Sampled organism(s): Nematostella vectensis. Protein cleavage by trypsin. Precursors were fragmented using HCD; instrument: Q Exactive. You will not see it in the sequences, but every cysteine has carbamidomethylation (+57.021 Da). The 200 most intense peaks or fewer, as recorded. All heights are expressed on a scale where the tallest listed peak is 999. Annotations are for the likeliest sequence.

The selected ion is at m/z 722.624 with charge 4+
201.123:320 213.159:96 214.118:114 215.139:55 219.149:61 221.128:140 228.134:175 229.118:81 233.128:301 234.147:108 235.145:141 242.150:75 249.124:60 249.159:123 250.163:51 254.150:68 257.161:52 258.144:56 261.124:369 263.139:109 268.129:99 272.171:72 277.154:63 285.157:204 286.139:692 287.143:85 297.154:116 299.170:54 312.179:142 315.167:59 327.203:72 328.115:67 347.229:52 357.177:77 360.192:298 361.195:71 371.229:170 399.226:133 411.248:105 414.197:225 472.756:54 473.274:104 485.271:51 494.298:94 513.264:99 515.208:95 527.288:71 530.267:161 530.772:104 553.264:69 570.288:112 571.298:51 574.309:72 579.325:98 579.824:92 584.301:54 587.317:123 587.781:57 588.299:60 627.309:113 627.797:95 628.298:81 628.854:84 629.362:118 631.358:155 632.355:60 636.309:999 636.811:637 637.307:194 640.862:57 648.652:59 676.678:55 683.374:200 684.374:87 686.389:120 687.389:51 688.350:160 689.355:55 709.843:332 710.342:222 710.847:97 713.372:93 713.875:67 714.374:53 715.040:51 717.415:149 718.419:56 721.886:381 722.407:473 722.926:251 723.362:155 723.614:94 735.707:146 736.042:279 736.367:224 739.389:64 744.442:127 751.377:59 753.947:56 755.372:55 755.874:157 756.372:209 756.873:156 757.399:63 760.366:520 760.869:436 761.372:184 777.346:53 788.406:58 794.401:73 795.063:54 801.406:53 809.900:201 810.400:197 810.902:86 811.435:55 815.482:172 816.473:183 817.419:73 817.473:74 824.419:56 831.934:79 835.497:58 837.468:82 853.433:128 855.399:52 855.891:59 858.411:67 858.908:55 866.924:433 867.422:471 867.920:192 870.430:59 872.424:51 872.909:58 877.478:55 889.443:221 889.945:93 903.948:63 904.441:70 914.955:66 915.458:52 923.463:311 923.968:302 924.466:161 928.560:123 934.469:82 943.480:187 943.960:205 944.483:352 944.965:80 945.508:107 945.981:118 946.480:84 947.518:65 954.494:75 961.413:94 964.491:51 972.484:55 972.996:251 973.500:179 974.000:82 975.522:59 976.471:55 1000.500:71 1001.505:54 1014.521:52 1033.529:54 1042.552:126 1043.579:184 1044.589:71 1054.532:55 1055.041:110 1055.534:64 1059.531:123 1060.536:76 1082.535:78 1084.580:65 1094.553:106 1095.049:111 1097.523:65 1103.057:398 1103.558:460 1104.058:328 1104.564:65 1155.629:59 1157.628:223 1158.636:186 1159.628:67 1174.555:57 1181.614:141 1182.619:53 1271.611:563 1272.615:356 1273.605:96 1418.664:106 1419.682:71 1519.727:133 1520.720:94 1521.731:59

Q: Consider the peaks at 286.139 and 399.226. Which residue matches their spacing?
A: Here the gap is 113.087, a match for leucine or isoleucine (L/I) with its residue mass of 113.084.

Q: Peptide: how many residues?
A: The peptide has 25 residues.

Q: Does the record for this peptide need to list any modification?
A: No, none.

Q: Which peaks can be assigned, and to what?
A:
201.123	VT internal
213.159	VI internal
214.118	NV internal
221.128	TF-CO internal
228.134	IN internal
229.118	ID internal
233.128	PY-CO internal
235.145	YV-CO internal
242.150	IQ internal
249.124	TF internal
254.150	GVP internal
257.161	KQ internal
258.144	a(3)
261.124	PY internal
263.139	YV internal
268.129	b(3)-H2O
285.157	QGV internal
286.139	b(3)
287.143	b(3) M+1
297.154	NVT-H2O internal
299.170	IQG internal
312.179	y(2)
315.167	NVT internal
327.203	VIN internal
328.115	PDD internal
357.177	DIQ internal
360.192	VPY internal
361.195	VPY internal M+1
371.229	a(4)
399.226	b(4)
411.248	y(3)
414.197	DIQG internal
472.756	y(7)++
473.274	PYVI internal
530.267	y(8)++
530.772	y(8)++ M+1
574.309	y(4)
584.301	b(6)
587.317	PYVIN internal
587.781	y(9)++
627.309	y(10)-H2O++
627.797	y(10)-NH3++
628.298	y(10)-NH3++ M+1
636.309	y(10)++
636.811	y(10)++ M+1
637.307	y(10)++ M+2
683.374	b(7)
684.374	b(7) M+1
686.389	PYVINV internal
687.389	PYVINV internal M+1
688.350	y(5)
689.355	y(5) M+1
709.843	y(11)++
710.342	y(11)++ M+1
710.847	y(11)++ M+2
735.707	y(18)+++
736.042	y(18)+++ M+1
760.366	y(12)++
760.869	y(12)++ M+1
761.372	y(12)++ M+2
809.900	y(13)++
810.400	y(13)++ M+1
810.902	y(13)++ M+2
858.411	y(14)-NH3++
858.908	y(14)-NH3++ M+1
866.924	y(14)++
867.422	y(14)++ M+1
867.920	y(14)++ M+2
914.955	y(15)-NH3++
915.458	y(15)-NH3++ M+1
923.463	y(15)++
923.968	y(15)++ M+1
924.466	y(15)++ M+2
943.480	b(9)
964.491	y(16)-NH3++
972.996	y(16)++
973.500	y(16)++ M+1
974.000	y(16)++ M+2
1042.552	b(10)
1054.532	y(17)++
1055.041	y(17)++ M+1
1055.534	y(17)++ M+2
1059.531	y(8)
1060.536	y(8) M+1
1094.553	y(18)-NH3++
1095.049	y(18)-NH3++ M+1
1103.057	y(18)++
1103.558	y(18)++ M+1
1104.058	y(18)++ M+2
1104.564	y(18)++ M+3
1155.629	b(11)
1174.555	y(9)
1271.611	y(10)
1272.615	y(10) M+1
1519.727	y(12)
1520.720	y(12) M+1
1521.731	y(12) M+2

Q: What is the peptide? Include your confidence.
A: {"GIDIQGVPYVINVTFPDDKQNYVHR": "99%"}